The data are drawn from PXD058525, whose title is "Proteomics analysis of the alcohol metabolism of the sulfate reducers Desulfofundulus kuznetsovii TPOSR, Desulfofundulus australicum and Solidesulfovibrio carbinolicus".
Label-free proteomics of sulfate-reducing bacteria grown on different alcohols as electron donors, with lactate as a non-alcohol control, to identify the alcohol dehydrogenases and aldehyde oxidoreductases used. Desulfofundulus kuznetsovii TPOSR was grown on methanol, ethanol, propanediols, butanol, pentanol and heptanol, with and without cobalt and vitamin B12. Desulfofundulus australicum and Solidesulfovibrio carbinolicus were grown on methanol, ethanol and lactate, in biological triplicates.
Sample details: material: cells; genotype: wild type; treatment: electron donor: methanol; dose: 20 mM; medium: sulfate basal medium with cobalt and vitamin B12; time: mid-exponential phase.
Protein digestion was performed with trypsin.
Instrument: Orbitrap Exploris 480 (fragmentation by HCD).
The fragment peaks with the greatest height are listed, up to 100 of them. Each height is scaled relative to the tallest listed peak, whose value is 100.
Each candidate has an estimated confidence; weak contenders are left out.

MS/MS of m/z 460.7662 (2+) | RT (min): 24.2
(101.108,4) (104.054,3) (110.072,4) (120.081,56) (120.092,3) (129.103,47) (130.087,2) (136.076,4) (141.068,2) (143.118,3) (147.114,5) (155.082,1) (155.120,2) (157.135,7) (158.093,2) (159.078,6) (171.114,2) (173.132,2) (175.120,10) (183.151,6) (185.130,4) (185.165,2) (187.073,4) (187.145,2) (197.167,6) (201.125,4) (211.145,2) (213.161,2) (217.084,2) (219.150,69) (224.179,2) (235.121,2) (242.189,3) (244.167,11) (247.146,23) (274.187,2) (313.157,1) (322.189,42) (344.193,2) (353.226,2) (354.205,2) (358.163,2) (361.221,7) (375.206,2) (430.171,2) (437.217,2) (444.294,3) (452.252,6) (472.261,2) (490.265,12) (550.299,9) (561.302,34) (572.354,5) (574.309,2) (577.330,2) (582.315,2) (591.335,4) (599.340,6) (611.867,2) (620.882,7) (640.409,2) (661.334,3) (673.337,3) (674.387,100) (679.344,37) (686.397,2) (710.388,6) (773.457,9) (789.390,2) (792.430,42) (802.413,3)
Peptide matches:
1. FVLAESVR - very strong
Molecular formula: C42H69N11O12
Calculated mass: 919.5127 Da
Precursor mass error: +5.6 ppm
Backbone bonds with an ion: 7 of 7
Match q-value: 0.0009
Protein match: Molybdate ABC transporter substrate-binding protein (modA, A0A4P6I0C9)
Protein positions: 161-168
Order taken from the database: none
Explained peaks:
y6: 674.387
a2: 219.150
immonium F: 120.081
y5: 561.302
b2: 247.146
y4: 490.265
y1: 175.120
y7: 773.457
y3: 361.221
int LA-CO: 157.135
precursor-NH3++: 452.252
int LA: 185.130
int VL: 213.161
int ES: 217.084
y1-NH3: 158.093
int VL-CO: 185.165
y2: 274.187
y3-NH3: 344.193
Probably co-isolated: KLELDFR (2+, m/z 460.76): b2 242.189, y2 322.189, y3 437.217, y4 550.299, b5 599.340, y5 679.344, y6 792.430